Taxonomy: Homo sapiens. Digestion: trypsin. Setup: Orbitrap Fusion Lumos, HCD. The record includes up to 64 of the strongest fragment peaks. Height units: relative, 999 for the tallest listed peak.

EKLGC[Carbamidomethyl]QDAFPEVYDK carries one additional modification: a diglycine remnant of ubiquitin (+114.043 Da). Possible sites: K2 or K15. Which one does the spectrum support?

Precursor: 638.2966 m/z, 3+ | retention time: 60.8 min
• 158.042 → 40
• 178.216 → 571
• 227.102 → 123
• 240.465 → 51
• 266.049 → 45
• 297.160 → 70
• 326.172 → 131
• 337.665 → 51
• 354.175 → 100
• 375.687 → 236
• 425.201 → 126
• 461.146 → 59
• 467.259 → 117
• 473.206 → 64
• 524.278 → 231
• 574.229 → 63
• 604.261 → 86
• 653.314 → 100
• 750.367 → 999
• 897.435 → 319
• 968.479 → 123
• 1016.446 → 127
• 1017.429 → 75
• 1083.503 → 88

The site is K2, that is, EK[GG]LGC[Carbamidomethyl]QDAFPEVYDK. On the basis of y6^2 at 375.687, y6 at 750.367 and y7 at 897.435, the site that fits is K2, not K15.

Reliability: almost certain
Assigned peaks: {"227.102": "int(PE)", "326.172": "int(PEV)", "354.175": "b2-H2O", "375.687": "y6^2", "425.201": "y3", "461.146": "int(GC[Carbamidomethyl]QD)", "467.259": "b3-H2O", "473.206": "b7^2", "524.278": "y4", "604.261": "int(PEVYD)", "653.314": "y5", "750.367": "y6", "897.435": "y7", "968.479": "y8", "1016.446": "b8", "1083.503": "y9"}